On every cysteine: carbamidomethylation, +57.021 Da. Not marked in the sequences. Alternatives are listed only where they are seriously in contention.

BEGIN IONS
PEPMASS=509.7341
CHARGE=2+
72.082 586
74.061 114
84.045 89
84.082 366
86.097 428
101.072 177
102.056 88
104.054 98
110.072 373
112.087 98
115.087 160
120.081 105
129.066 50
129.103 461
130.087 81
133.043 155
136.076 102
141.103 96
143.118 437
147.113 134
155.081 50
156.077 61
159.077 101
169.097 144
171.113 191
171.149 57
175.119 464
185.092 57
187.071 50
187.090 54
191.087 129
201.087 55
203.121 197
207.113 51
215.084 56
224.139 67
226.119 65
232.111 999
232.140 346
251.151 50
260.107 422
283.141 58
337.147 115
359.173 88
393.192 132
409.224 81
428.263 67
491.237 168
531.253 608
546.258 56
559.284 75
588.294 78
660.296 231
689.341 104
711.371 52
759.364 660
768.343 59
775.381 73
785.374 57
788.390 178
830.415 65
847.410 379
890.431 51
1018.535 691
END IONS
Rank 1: CVVEPSDGR (99%)
Formula: C40H67N13O16S
Calculated mass: 1017.4549 Da
Precursor error: -1.3 ppm
Matched intensity: 40%
Bond coverage: 5 of 8
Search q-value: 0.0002
Species: Streptomyces rimosus
Precursor neutral mass: 1017.454 Da
Stretches of unproven order: C1-V2, P5-D7
Peak assignments:
y1	175.119
y2	232.140
y5	531.253
y6	660.296
y7	759.364
b2	260.107
b3	359.173
a1	133.043
a2	232.111
Imm-V	72.082
Imm-E-H2O	84.045
Imm-E	102.056
Imm-R-NH3	112.087

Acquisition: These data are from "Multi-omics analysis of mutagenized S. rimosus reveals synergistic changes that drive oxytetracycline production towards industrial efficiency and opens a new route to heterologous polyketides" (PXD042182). The specimen is from Streptomyces rimosus subsp. rimosus. Sample details: material: cells. Protein cleavage by trypsin. The instrument used was Q Exactive HF. Peaks come from MaxQuant's processed lists, in which most multiply charged fragments are given as 1+.